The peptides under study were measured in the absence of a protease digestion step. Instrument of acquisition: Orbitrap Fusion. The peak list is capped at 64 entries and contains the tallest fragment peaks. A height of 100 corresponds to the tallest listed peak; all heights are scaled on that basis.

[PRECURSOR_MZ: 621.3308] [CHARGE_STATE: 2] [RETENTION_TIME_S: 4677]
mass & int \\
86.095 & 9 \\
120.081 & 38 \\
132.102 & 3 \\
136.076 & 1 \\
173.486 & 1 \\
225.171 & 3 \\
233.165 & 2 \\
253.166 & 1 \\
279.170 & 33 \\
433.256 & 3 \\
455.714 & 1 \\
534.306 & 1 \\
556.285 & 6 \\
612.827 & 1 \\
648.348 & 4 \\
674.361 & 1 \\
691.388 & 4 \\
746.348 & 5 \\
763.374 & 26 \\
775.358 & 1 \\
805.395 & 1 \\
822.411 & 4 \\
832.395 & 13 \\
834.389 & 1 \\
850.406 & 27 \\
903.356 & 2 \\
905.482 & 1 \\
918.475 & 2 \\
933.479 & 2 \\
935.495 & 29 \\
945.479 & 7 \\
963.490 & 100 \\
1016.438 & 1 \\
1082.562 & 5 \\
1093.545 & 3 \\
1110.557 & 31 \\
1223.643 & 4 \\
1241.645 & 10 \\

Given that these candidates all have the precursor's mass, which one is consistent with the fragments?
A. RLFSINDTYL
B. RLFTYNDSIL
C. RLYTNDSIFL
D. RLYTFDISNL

Best fit: C
Compare the matched b and y ions: 2 for A, 2 for B, 9 for C and 4 for D.

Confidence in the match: very high, 99%
Annotation: {"963.490": "b_8", "120.081": "imm(F)", "279.170": "y_2", "1110.557": "b_9", "935.495": "a_8", "850.406": "b_7", "763.374": "b_6", "832.395": "b_7-H2O", "1241.645": "precursor", "86.095": "imm(L/I)", "945.479": "b_8-H2O", "1082.562": "a_9", "746.348": "b_6-NH3", "822.411": "a_7", "648.348": "b_5", "132.102": "y_1", "433.256": "b_3", "534.306": "b_4", "253.166": "b_2-NH3", "136.076": "imm(Y)"}